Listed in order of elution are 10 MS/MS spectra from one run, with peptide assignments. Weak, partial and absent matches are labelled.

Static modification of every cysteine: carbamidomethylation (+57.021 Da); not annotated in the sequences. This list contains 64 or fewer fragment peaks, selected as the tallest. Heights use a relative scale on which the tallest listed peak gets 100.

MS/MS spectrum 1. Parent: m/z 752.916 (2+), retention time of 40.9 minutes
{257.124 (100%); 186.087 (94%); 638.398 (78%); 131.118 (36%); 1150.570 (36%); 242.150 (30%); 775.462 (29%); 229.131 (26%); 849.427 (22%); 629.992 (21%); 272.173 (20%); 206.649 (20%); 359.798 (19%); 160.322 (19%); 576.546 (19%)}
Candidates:
1. LQGSTDKHPGLVPR (0.90)
Assignments:
y2 272.173
y6 638.398
y7 775.462
b2 242.150
b8-H2O 849.427

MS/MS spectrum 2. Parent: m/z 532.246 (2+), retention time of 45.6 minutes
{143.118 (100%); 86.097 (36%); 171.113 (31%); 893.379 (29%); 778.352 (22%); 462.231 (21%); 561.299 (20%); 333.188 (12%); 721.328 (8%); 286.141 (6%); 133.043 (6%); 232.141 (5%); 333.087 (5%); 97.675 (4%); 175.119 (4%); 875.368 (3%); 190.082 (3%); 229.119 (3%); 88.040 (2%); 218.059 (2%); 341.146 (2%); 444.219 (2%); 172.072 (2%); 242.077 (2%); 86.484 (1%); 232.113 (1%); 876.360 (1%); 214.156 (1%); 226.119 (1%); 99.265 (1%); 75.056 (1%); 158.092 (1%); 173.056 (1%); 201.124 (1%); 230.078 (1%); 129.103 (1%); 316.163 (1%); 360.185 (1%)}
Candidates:
1. GLDLDCTNR (0.90)
Assignments:
y1 175.119
y6 778.352
y7 893.379
b2 171.113
b3 286.141
y1-NH3 158.092
y7-H2O 875.368
y7-NH3 876.360
a2 143.118
internal LD-CO 201.124
internal LD 229.119
immonium L/I 86.097
immonium D 88.040
immonium C(cam) 133.043

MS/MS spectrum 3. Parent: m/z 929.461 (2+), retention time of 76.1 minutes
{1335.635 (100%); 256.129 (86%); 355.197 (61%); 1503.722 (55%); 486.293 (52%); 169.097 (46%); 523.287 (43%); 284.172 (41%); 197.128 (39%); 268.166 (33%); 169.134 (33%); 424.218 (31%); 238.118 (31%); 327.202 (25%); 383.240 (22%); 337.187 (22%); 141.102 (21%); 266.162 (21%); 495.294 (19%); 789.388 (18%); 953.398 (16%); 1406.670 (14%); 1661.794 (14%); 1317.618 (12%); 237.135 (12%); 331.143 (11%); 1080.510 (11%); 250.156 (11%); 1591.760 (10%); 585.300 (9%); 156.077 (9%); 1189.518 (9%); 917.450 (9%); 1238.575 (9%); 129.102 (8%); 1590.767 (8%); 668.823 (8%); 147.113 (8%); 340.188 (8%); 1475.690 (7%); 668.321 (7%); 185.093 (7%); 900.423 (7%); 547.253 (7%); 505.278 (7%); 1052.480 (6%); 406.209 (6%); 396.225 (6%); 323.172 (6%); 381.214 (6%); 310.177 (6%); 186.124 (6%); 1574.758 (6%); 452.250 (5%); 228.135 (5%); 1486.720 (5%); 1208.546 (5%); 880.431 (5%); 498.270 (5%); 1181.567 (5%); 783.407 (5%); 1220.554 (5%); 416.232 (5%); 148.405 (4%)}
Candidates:
1. VPASPAPGTYQGFSDVHK (0.99)
Assignments:
y1 147.113
y2 284.172
y3 383.240
y4 498.270
y5 585.300
y7 789.388
y8 917.450
y9 1080.510
y10 1181.567
y11 1238.575
y12 1335.635
y12^2+ 668.321
y13 1406.670
y14 1503.722
y15 1590.767
y16 1661.794
b2 197.128
b3 268.166
b4 355.197
b5 452.250
b6 523.287
b15 1475.690
b16 1574.758
y1-H2O 129.102
y2-H2O 266.162
y8-NH3 900.423
y12-H2O 1317.618
b3-H2O 250.156
b4-H2O 337.187
b6-H2O 505.278
a2 169.134
a4 327.202
a6 495.294
internal PA-CO 141.102
internal PA 169.097
internal SP 185.093
internal VH 237.135
internal PAS-H2O 238.118
internal PAS 256.129
internal PAPG 323.172
internal PASPA 424.218
internal PGTYQ 547.253
y12^2+ iso1 668.823
y15 iso1 1591.760

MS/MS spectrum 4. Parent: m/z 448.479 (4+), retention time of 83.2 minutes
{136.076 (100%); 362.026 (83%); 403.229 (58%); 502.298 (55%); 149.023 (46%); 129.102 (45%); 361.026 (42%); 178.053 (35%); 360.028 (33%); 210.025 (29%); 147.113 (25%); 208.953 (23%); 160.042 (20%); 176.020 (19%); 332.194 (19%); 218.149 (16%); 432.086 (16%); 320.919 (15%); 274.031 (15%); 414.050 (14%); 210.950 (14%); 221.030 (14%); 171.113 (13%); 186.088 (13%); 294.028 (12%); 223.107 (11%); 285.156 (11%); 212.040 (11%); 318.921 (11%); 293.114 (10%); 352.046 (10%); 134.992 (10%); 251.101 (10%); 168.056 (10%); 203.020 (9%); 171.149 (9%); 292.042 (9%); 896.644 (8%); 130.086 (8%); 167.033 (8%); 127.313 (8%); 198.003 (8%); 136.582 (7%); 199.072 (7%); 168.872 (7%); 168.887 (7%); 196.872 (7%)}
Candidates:
1. KKFEYSYEDVVANAK (0.90)
Assignments:
y1 147.113
y2 218.149
y3 332.194
y4 403.229
y5 502.298
b2^2+ 129.102
y1-NH3 130.086
internal VAN 285.156
immonium Y 136.076

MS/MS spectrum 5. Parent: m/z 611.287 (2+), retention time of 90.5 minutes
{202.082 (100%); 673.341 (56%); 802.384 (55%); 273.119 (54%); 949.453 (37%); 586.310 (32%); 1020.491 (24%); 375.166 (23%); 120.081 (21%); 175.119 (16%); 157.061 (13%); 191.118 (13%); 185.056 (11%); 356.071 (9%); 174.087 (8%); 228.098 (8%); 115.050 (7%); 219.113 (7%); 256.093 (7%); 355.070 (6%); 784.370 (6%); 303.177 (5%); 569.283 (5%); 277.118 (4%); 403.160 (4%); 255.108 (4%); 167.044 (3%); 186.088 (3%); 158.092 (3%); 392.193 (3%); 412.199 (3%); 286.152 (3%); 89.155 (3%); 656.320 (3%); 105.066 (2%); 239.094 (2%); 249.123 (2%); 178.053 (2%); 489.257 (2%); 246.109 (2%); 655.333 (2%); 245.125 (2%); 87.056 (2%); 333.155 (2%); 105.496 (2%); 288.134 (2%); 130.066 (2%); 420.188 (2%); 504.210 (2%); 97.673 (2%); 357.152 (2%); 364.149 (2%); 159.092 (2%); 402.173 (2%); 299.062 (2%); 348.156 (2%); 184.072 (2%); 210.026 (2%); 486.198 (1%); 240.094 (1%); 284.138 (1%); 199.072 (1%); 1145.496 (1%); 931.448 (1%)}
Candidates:
1. SNAFESPWQR (0.99)
Assignments:
y1 175.119
y2 303.177
y3 489.257
y4 586.310
y5 673.341
y6 802.384
y7 949.453
y8 1020.491
b2 202.082
b3 273.119
b4 420.188
y1-NH3 158.092
y2-NH3 286.152
y4-NH3 569.283
y5-H2O 655.333
y5-NH3 656.320
y6-H2O 784.370
y7-H2O 931.448
b2-H2O 184.072
b2-NH3 185.056
b3-H2O 255.108
b3-NH3 256.093
b4-H2O 402.173
b4-NH3 403.160
a2 174.087
a3 245.125
a4 392.193
internal NA 186.088
internal AF-CO 191.118
internal AF 219.113
internal FE-CO 249.123
internal FE 277.118
internal PW 284.138
internal NAF 333.155
internal AFE 348.156
internal FES 364.149
internal PWQ 412.199
immonium N 87.056
immonium F 120.081
immonium W 159.092

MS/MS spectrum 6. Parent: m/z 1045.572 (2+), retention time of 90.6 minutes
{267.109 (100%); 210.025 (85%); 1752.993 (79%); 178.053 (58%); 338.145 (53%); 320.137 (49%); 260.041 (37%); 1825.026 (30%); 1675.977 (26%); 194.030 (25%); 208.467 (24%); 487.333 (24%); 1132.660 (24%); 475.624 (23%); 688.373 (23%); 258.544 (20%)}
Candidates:
1. HEAPALQNSAVVLSADKLAR (0.60)
Assignments:
y4 487.333
y17 1752.993
b2 267.109
b3 338.145
b3-H2O 320.137

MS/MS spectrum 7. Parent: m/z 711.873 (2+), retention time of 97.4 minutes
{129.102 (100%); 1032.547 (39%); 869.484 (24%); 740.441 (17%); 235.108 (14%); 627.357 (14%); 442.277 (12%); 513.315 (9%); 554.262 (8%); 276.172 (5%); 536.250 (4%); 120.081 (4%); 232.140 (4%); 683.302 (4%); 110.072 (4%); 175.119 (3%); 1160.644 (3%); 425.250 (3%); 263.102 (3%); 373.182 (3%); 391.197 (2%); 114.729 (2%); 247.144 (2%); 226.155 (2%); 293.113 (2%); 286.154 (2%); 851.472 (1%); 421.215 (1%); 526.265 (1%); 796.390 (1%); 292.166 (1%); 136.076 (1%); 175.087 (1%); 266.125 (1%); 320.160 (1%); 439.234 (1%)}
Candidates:
1. DFKYELNAPIGR (0.99)
Assignments:
y1 175.119
y2 232.140
y4 442.277
y5 513.315
y6 627.357
y7 740.441
y8 869.484
y9 1032.547
y10 1160.644
b2 263.102
b3 391.197
b4 554.262
b5 683.302
b6 796.390
y4-NH3 425.250
y8-H2O 851.472
b4-H2O 536.250
a2 235.108
a4 526.265
internal FK 276.172
internal KY 292.166
internal YE 293.113
internal FKY 439.234
immonium F 120.081
immonium Y 136.076

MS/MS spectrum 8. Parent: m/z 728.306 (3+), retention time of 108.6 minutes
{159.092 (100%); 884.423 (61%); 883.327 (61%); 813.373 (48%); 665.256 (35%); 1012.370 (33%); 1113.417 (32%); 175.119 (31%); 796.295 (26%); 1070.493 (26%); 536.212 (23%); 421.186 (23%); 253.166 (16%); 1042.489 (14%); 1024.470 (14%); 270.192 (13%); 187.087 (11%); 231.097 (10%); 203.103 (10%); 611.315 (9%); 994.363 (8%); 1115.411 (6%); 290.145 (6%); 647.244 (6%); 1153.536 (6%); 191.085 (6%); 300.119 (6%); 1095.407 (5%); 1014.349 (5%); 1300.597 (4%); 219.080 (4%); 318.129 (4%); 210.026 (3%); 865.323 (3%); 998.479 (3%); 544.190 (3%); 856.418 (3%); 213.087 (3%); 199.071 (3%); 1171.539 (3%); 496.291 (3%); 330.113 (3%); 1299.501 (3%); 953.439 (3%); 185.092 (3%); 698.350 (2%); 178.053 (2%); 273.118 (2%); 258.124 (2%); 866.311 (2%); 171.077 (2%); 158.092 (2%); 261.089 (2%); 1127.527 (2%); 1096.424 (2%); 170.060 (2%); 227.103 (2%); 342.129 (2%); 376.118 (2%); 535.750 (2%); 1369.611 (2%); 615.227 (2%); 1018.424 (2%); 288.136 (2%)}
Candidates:
1. IRPEDSDAWTESMEDMDR (0.99)
Assignments:
y1 175.119
y2 290.145
y3 421.186
y4 536.212
y5 665.256
y6 796.295
y7 883.327
y8 1012.370
y9 1113.417
y10 1299.501
b2 270.192
b4 496.291
b5 611.315
b6 698.350
b7 813.373
b9 1070.493
b9^2+ 535.750
b10 1171.539
y1-NH3 158.092
y2-NH3 273.118
y5-H2O 647.244
y7-H2O 865.323
y7-NH3 866.311
y8-H2O 994.363
y9-H2O 1095.407
b2-NH3 253.166
b10-H2O 1153.536
b12-H2O 1369.611
a9 1042.489
internal SM-CO 191.085
internal TE-CO 203.103
internal TE-H2O 213.087
internal SM 219.080
internal PE 227.103
internal TE 231.097
internal AW 258.124
internal ME 261.089
internal WT 288.136
internal TES-H2O 300.119
internal TES 318.129
internal PED 342.129
internal MED 376.118
internal PEDSD 544.190
internal PEDSDA 615.227
immonium W 159.092

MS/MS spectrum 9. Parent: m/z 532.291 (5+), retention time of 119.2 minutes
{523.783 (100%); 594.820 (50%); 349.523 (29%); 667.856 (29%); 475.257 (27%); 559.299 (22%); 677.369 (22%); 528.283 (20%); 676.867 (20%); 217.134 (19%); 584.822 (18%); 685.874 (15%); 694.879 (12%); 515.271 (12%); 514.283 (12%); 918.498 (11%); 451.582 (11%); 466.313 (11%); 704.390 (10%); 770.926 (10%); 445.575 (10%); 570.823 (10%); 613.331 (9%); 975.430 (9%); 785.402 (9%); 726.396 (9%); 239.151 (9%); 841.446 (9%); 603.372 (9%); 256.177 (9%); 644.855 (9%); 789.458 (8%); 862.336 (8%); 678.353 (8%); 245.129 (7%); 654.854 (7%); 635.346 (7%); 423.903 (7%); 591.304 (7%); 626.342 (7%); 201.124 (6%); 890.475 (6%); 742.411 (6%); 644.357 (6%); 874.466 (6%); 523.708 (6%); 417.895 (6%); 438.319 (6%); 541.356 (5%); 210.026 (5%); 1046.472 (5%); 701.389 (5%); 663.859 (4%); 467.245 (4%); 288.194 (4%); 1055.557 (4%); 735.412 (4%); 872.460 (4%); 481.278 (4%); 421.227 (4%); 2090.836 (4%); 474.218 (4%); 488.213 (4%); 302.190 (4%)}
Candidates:
1. VRPLHWEHLTTVAAPFTCPIRR (0.99)
Assignments:
y4 541.356
y5 701.389
y7^2+ 475.257
y8^2+ 523.783
y8^3+ 349.523
y9^2+ 559.299
y10^2+ 594.820
y11^2+ 644.357
y12^2+ 694.879
b2 256.177
b4 466.313
b5 603.372
b5^2+ 302.190
b6 789.458
b7 918.498
b8 1055.557
b8^2+ 528.283
b9^2+ 584.822
b10^2+ 635.346
b10^3+ 423.903
b11^2+ 685.874
b12^2+ 735.412
b13^2+ 770.926
b13^3+ 514.283
y6-NH3 785.402
y8-NH3^2+ 515.271
b2-NH3 239.151
b10-H2O^2+ 626.342
b11-H2O^2+ 676.867
b11-NH3^2+ 677.369
b12-H2O^2+ 726.396
a4 438.319
internal TV 201.124
internal PF-CO 217.134
internal PF 245.129
y11^2+ iso1 644.855
Probably co-isolated: FFAHDEDLACVEGDLVHIKQCR (5+, m/z 532.65): y4 591.304, y5 704.390, y6 841.446, b7 862.336

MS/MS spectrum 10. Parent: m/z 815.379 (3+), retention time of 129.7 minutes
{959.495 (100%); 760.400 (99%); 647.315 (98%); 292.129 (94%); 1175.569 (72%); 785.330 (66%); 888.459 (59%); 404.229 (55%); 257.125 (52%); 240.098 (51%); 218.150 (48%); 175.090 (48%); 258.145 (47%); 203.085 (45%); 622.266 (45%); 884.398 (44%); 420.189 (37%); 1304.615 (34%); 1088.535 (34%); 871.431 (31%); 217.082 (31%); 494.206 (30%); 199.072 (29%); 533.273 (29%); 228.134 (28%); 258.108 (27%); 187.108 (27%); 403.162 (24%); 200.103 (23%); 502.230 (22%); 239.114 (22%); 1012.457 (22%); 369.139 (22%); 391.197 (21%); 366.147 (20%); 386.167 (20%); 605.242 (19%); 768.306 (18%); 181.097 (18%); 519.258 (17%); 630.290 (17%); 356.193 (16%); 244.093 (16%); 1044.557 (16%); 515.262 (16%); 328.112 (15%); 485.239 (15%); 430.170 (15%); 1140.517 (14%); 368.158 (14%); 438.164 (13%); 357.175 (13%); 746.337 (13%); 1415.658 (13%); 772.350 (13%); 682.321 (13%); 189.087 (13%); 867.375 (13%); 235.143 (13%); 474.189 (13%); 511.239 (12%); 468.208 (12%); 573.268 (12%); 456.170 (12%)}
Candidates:
1. AMYQQYVQQESEAQLNEWAK (0.99)
Assignments:
y2 218.150
y3 404.229
y4 533.273
y5 647.315
y6 760.400
y7 888.459
y8 959.495
y9 1088.535
y10 1175.569
y11 1304.615
b2 203.085
b3 366.147
b4 494.206
b5 622.266
b6 785.330
b7 884.398
b8 1012.457
b9 1140.517
y4-H2O 515.262
y5-NH3 630.290
y7-NH3 871.431
y13-NH3^2+ 772.350
b5-NH3 605.242
b6-NH3 768.306
b7-NH3 867.375
a2 175.090
internal ES-CO 189.087
internal ES-H2O 199.072
internal AQ 200.103
internal ES 217.082
internal VQ 228.134
internal QE-H2O 240.098
internal NE 244.093
internal QQ 257.125
internal QE 258.108
internal YQ 292.129
internal VQQ 356.193
internal LNE 357.175
internal QQE-H2O 368.158
internal QQE 386.167
internal QYV 391.197
internal YQQ 420.189
internal NEW 430.170
internal VQQE 485.239
internal QQYV 519.258

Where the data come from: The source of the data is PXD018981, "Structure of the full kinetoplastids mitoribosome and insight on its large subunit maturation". The study's record names Leishmania tarentolae and Trypanosoma cruzi cruzi. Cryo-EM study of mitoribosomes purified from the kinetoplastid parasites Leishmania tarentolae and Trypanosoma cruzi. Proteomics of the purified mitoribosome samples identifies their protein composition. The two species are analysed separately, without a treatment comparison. Proteolysis: trypsin. Precursors were fragmented using HCD; instrument: Q Exactive.